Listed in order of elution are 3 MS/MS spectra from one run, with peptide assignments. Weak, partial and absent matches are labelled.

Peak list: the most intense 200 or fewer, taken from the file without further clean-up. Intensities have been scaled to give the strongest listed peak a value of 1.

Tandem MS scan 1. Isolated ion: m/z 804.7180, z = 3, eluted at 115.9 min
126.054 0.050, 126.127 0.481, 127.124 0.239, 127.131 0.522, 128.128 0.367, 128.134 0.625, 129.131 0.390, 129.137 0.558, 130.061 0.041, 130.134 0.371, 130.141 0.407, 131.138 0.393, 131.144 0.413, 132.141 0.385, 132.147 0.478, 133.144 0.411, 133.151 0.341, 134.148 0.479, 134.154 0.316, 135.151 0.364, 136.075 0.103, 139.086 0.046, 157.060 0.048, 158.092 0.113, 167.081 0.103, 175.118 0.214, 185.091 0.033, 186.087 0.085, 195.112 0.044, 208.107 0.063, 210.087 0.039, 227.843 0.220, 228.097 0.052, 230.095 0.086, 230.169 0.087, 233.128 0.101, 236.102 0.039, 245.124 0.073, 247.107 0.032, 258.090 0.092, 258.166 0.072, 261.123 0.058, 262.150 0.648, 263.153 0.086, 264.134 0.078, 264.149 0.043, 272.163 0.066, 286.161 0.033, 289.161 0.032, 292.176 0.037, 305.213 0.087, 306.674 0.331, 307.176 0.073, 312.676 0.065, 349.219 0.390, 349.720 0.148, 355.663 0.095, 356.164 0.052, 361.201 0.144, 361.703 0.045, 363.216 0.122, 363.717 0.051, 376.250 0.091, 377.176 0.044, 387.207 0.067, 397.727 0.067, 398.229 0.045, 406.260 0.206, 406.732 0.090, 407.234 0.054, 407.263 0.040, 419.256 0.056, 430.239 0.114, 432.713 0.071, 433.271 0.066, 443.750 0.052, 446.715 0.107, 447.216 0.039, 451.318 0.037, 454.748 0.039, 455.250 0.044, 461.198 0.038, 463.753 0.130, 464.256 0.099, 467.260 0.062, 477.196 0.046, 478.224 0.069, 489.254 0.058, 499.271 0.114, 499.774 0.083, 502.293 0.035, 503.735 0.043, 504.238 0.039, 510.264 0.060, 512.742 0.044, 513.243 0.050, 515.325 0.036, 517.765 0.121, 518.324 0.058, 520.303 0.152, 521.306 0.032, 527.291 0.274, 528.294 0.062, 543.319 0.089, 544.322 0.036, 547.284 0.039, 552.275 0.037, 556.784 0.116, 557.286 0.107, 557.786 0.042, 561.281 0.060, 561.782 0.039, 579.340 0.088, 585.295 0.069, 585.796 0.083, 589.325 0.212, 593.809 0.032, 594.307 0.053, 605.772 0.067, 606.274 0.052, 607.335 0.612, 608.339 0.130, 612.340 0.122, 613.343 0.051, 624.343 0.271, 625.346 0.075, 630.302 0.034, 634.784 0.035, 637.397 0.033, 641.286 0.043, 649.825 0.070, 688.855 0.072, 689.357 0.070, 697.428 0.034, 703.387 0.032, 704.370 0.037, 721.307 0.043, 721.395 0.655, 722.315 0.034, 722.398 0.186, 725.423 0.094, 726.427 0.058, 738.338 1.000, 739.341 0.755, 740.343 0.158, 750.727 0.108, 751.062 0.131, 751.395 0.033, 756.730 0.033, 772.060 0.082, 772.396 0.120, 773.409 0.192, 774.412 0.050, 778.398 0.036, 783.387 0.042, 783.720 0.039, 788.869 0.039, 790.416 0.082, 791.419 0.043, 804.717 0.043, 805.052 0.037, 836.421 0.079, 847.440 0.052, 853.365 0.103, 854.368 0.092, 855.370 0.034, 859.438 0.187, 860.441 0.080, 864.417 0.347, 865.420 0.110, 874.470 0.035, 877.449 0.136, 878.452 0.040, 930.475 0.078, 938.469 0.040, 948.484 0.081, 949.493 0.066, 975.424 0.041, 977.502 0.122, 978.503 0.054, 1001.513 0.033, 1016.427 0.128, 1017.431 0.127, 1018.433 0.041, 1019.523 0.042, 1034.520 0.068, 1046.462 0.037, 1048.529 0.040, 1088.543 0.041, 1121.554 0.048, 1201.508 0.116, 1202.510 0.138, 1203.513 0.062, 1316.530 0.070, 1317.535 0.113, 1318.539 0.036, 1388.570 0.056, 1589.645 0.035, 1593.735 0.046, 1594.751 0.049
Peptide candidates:
#1 [TMTpro]-AGSSPC[Carbamidomethyl]LGSSSAASS[Phospho]PPPPASR (prob. 0.85)
#2 [TMTpro]-AGSSPC[Carbamidomethyl]LGSSSAAS[Phospho]SPPPPASR (prob. 0.05)
Ions assigned under the best match:
m/z 175.118: y1 +R
m/z 262.150: y2 +S
m/z 430.239: y4 +PA
m/z 527.291: y5 +P
m/z 264.149: y5++
m/z 624.343: y6 +P
m/z 312.676: y6++
m/z 721.395: y7 +P
m/z 361.201: y7++
m/z 975.424: y9 +SS[Phospho]
m/z 1046.462: y10 +A
m/z 376.250: b1 +[TMTpro]-A
m/z 433.271: b2 +G
m/z 520.303: b3 +S
m/z 607.335: b4 +S
m/z 864.417: b6 +PC[Carbamidomethyl]
m/z 977.502: b7 +L
m/z 1034.520: b8 +G
m/z 1121.554: b9 +S
m/z 158.092: y1-NH3
m/z 245.124: y2-NH3
m/z 510.264: y5-NH3
m/z 703.387: y7-H2O
m/z 704.370: y7-NH3
m/z 790.416: y8-H3PO4
m/z 877.449: y9-H3PO4
m/z 948.484: y10-H3PO4
m/z 1019.523: y11-H3PO4
m/z 502.293: b3-H2O
m/z 589.325: b4-H2O
m/z 1593.735: b15-H3PO4
m/z 579.340: a4
m/z 836.421: a6
m/z 547.284: int. PPPPAS
m/z 305.213: cleaved tag
m/z 126.127: tag reporter
m/z 127.124: tag reporter
m/z 127.131: tag reporter
m/z 128.128: tag reporter
m/z 128.134: tag reporter
m/z 129.131: tag reporter
m/z 129.137: tag reporter
m/z 130.134: tag reporter
m/z 130.141: tag reporter
m/z 131.138: tag reporter
m/z 131.144: tag reporter
m/z 132.141: tag reporter
m/z 132.147: tag reporter
m/z 133.144: tag reporter
m/z 133.151: tag reporter
m/z 134.148: tag reporter
m/z 134.154: tag reporter
m/z 135.151: tag reporter
m/z 263.153: y2 M+1
m/z 361.703: y7++ M+1
m/z 521.306: b3 M+1
m/z 528.294: y5 M+1
m/z 608.339: b4 M+1
m/z 625.346: y6 M+1
m/z 722.398: y7 M+1
m/z 791.419: y8-H3PO4 M+1
m/z 865.420: b6 M+1
m/z 878.452: y9-H3PO4 M+1
m/z 949.493: y10-H3PO4 M+1
m/z 978.503: b7 M+1
m/z 1594.751: b15-H3PO4 M+1

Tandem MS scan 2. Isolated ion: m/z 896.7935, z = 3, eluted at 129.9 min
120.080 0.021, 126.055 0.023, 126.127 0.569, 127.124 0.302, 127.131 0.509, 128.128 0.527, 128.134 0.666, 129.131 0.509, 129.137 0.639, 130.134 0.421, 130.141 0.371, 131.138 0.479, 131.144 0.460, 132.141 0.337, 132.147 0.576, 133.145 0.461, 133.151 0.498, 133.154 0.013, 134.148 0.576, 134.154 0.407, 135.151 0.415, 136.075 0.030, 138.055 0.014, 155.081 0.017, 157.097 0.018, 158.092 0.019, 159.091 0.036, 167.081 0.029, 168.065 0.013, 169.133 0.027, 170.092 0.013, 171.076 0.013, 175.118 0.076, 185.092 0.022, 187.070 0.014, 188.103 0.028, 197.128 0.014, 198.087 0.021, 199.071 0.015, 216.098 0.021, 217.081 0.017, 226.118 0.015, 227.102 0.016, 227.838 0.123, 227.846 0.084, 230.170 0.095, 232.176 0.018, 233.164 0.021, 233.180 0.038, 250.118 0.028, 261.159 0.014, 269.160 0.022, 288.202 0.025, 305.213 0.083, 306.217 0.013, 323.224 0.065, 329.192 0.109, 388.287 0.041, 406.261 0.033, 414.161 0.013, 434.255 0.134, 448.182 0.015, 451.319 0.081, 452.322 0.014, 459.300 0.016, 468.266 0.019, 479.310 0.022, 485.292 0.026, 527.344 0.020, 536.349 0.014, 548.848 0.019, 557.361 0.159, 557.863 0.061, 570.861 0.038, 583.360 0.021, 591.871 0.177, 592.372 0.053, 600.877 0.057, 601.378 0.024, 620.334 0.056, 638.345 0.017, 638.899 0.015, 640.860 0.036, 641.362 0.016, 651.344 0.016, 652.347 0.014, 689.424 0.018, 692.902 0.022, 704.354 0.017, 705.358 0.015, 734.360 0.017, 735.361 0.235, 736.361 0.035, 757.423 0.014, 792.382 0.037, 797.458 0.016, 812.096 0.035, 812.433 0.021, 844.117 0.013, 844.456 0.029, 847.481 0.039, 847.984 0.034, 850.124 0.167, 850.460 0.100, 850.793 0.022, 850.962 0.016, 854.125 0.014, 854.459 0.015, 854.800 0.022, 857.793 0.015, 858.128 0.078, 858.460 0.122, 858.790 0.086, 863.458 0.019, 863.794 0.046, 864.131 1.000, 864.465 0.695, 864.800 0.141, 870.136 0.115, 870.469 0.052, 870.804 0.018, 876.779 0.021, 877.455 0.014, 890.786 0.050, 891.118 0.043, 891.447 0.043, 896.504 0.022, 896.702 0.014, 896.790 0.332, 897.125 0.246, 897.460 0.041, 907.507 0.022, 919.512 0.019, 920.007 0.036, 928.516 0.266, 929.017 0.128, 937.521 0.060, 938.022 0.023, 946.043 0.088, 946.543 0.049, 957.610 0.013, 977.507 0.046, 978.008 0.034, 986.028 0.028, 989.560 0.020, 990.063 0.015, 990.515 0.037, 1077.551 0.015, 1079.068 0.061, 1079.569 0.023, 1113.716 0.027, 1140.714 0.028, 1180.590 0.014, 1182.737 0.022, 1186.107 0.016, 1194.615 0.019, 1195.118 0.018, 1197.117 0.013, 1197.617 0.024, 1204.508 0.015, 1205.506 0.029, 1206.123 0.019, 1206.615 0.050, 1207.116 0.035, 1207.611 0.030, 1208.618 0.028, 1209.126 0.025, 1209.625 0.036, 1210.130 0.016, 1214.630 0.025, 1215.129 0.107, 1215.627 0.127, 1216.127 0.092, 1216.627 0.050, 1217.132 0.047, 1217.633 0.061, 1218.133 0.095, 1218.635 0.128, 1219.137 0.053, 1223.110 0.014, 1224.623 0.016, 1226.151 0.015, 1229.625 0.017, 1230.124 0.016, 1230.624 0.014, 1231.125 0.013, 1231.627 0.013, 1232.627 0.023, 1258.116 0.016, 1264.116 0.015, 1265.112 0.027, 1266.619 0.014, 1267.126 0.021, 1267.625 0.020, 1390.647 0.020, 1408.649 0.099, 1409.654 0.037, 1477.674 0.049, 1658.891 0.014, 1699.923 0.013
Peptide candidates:
#1 [TMTpro]-EWN[Deamidated]GVVSES[Phospho]DSPVK[TMTpro]RPGR (prob. 0.90)
Ions assigned:
m/z 175.118: y1 +R
m/z 329.192: y3 +PG
m/z 485.292: y4 +R
m/z 459.300: y5++ +K[TMTpro]
m/z 1113.716: y7 +PV
m/z 557.361: y7++
m/z 600.877: y8++ +S
m/z 977.507: y15++
m/z 434.255: b1 +[TMTpro]-E
m/z 620.334: b2 +W
m/z 735.361: b3 +N[Deamidated]
m/z 792.382: b4 +G
m/z 990.515: b6 +VV
m/z 1077.551: b7 +S
m/z 1180.590: b15++
m/z 158.092: y1-NH3
m/z 468.266: y4-NH3
m/z 548.848: y7-NH3++
m/z 1182.737: y8-H2O
m/z 591.871: y8-H2O++
m/z 692.902: y10-H3PO4++
m/z 757.423: y11-H3PO4++
m/z 1699.923: y13-H3PO4
m/z 928.516: y15-H3PO4++
m/z 986.028: y16-H3PO4++
m/z 1079.068: y17-H3PO4++
m/z 1390.647: b10-H3PO4
m/z 1477.674: b11-H3PO4
m/z 406.261: a1
m/z 864.131: parent-H3PO4+++
m/z 890.786: parent-H2O+++
m/z 896.790: parent+++
m/z 155.081: int. PG
m/z 157.097: int. GV
m/z 167.081: int. SP-H2O
m/z 169.133: int. PV-CO
m/z 185.092: int. SP
m/z 197.128: int. PV
m/z 199.071: int. SE-H2O
m/z 217.081: int. SE
m/z 159.091: imm. W
m/z 305.213: cleaved tag
m/z 126.127: tag reporter
m/z 127.124: tag reporter
m/z 127.131: tag reporter
m/z 128.128: tag reporter
m/z 128.134: tag reporter
m/z 129.131: tag reporter
m/z 129.137: tag reporter
m/z 130.134: tag reporter
m/z 130.141: tag reporter
m/z 131.138: tag reporter
m/z 131.144: tag reporter
m/z 132.141: tag reporter
m/z 132.147: tag reporter
m/z 133.145: tag reporter
m/z 133.151: tag reporter
m/z 133.154: tag reporter
m/z 134.148: tag reporter
m/z 134.154: tag reporter
m/z 135.151: tag reporter
m/z 306.217: cleaved tag M+1
m/z 557.863: y7++ M+1
m/z 592.372: y8-H2O++ M+1
m/z 601.378: y8++ M+1
m/z 736.361: b3 M+1
m/z 864.465: parent-H3PO4+++ M+1
m/z 864.800: parent-H3PO4+++ M+2
m/z 891.118: parent-H2O+++ M+1
m/z 891.447: parent-H2O+++ M+2
m/z 897.125: parent+++ M+1
m/z 897.460: parent+++ M+2
m/z 929.017: y15-H3PO4++ M+1
m/z 978.008: y15++ M+1
m/z 1079.569: y17-H3PO4++ M+1

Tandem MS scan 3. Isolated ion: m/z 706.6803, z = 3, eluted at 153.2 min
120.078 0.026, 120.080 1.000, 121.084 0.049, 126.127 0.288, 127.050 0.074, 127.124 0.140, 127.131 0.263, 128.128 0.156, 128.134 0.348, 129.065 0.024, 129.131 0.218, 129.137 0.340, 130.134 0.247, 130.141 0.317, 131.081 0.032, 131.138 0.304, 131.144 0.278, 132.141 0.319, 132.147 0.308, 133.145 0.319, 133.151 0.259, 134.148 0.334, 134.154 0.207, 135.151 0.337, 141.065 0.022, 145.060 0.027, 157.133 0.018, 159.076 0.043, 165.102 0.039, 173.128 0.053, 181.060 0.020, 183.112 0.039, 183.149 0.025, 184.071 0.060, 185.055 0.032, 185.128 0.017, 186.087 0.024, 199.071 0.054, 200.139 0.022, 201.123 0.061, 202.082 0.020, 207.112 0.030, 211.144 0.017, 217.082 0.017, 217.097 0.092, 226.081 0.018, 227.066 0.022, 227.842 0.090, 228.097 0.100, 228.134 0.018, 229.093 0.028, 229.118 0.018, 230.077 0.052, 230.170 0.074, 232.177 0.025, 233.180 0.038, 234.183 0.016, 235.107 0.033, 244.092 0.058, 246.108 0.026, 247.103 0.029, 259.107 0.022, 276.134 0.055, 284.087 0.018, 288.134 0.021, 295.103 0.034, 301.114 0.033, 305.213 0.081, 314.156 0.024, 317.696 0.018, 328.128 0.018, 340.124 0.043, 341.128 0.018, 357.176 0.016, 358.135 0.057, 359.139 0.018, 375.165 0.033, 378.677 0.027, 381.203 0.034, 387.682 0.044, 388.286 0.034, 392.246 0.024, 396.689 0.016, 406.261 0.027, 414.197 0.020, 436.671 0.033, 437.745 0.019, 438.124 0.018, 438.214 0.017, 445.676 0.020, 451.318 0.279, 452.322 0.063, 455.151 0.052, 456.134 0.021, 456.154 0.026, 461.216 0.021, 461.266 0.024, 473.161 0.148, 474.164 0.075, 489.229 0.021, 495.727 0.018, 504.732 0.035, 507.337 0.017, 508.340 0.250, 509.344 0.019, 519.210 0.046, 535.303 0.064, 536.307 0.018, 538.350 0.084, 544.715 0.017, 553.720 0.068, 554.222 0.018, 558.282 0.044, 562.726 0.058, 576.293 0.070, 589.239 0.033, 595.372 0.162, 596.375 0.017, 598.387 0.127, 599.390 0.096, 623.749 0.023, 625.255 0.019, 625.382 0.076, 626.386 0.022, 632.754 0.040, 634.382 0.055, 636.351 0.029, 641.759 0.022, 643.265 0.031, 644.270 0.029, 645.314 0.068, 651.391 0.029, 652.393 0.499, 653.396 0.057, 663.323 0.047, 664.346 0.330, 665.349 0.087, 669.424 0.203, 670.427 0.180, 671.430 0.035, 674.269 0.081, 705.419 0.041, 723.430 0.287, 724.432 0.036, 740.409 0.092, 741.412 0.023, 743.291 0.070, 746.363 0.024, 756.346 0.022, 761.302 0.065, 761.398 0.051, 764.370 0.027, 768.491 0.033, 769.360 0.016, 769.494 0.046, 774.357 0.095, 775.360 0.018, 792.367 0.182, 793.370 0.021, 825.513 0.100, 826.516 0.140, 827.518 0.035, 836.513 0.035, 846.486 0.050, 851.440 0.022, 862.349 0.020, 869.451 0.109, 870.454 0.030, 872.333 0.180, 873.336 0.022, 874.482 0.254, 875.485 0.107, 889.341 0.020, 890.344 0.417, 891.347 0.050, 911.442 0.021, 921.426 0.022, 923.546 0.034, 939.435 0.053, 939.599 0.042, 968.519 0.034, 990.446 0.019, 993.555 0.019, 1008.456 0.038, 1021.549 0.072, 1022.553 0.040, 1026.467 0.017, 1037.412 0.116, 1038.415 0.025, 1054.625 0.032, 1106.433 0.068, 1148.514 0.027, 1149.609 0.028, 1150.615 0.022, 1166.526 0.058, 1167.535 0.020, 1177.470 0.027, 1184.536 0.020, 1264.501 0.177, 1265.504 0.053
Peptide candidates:
#1 [TMTpro]-SS[Phospho]DSEFSASLAGSGK[TMTpro] (prob. 0.75)
#2 [TMTpro]-S[Phospho]SDSEFSASLAGSGK[TMTpro] (prob. 0.25)
Ions assigned under the best match:
m/z 451.318: y1 +K[TMTpro]
m/z 508.340: y2 +G
m/z 595.372: y3 +S
m/z 652.393: y4 +G
m/z 723.430: y5 +A
m/z 836.513: y6 +L
m/z 923.546: y7 +S
m/z 392.246: b1 +[TMTpro]-S
m/z 674.269: b3 +S[Phospho]D
m/z 761.302: b4 +S
m/z 890.344: b5 +E
m/z 1037.412: b6 +F
m/z 634.382: y4-H2O
m/z 317.696: y4-H2O++
m/z 461.266: b2-H3PO4
m/z 576.293: b3-H3PO4
m/z 663.323: b4-H3PO4
m/z 743.291: b4-H2O
m/z 792.367: b5-H3PO4
m/z 872.333: b5-H2O
m/z 939.435: b6-H3PO4
m/z 1026.467: b7-H3PO4
m/z 1106.433: b7-H2O
m/z 1177.470: b8-H2O
m/z 1184.536: b9-H3PO4
m/z 1264.501: b9-H2O
m/z 862.349: a5
m/z 127.050: int. GS-H2O
m/z 129.065: int. AG
m/z 131.081: int. SA-CO
m/z 141.065: int. SA-H2O
m/z 145.060: int. GS
m/z 157.133: int. LA-CO
m/z 159.076: int. SA
m/z 173.128: int. SL-CO
m/z 183.112: int. SL-H2O
m/z 184.071: int. GSG-H2O
m/z 185.128: int. LA
m/z 199.071: int. SE-H2O
m/z 201.123: int. SL
m/z 202.082: int. GSG
m/z 207.112: int. FS-CO
m/z 217.082: int. SE
m/z 217.097: int. FS-H2O
m/z 228.097: int. SAS-H2O
m/z 235.107: int. FS
m/z 246.108: int. SAS
m/z 120.080: imm. F
m/z 305.213: cleaved tag
m/z 126.127: tag reporter
m/z 127.124: tag reporter
m/z 127.131: tag reporter
m/z 128.128: tag reporter
m/z 128.134: tag reporter
m/z 129.131: tag reporter
m/z 129.137: tag reporter
m/z 130.134: tag reporter
m/z 130.141: tag reporter
m/z 131.138: tag reporter
m/z 131.144: tag reporter
m/z 132.141: tag reporter
m/z 132.147: tag reporter
m/z 133.145: tag reporter
m/z 133.151: tag reporter
m/z 134.148: tag reporter
m/z 134.154: tag reporter
m/z 135.151: tag reporter
m/z 121.084: imm. F M+1
m/z 452.322: y1 M+1
m/z 509.344: y2 M+1
m/z 596.375: y3 M+1
m/z 653.396: y4 M+1
m/z 724.432: y5 M+1
m/z 793.370: b5-H3PO4 M+1
m/z 873.336: b5-H2O M+1
m/z 891.347: b5 M+1
m/z 1038.415: b6 M+1
m/z 1265.504: b9-H2O M+1

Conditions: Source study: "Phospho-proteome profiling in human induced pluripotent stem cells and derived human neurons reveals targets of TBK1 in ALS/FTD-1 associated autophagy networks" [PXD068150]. Species of origin: Homo sapiens. Sample details: method: TMTpro 18-plex, Orbitrap HCD MS2. Digested with trypsin. Ion dissociation was performed by HCD.